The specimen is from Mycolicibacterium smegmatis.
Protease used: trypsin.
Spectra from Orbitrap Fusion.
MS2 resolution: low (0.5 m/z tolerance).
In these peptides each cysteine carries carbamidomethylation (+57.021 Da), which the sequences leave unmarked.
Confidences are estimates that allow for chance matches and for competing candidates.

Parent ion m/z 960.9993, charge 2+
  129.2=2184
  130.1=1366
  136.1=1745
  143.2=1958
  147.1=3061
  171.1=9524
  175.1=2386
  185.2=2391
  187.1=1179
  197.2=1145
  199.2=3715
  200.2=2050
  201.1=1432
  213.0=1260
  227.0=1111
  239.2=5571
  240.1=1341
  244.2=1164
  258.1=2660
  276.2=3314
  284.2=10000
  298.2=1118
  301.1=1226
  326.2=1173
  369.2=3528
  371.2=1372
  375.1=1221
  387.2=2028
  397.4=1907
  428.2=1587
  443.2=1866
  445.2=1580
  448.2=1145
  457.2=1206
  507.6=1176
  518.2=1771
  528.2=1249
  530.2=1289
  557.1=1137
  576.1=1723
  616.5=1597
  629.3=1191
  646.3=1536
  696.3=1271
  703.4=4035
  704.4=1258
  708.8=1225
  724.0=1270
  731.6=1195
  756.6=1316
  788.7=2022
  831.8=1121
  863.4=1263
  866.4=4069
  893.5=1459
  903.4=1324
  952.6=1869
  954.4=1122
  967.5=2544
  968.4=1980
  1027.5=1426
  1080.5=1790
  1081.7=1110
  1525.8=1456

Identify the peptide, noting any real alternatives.
1) VALISGGDQLTYGQLEEK (very high, 99%)

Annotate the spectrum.
129.2: y1-18, 136.1: imm Y, 143.2: a2, 147.1: y1, 171.1: b2, 258.1: y2-18, 276.2: y2, 284.2: b3, 369.2: a4, 387.2: y3-18, 397.4: b4, 518.2: y4, 646.3: y5, 703.4: y6, 704.4: y6 M+1, 866.4: y7, 954.4: b10, 967.5: y8, 968.4: y8 M+1, 1080.5: y9, 1081.7: y9 M+1

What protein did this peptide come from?
Medium/long-chain-fatty-acid--CoA/3-oxocholest-4-en-26-oate--CoA ligase (fadD19, A0R4Q2), residues 20 to 37.

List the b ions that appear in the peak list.
b2, b3, b4 and b10.

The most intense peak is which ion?
m/z 284.2, ion b3, the first 3 residues (VAL), charge 1+.

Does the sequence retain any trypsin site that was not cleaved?
None present.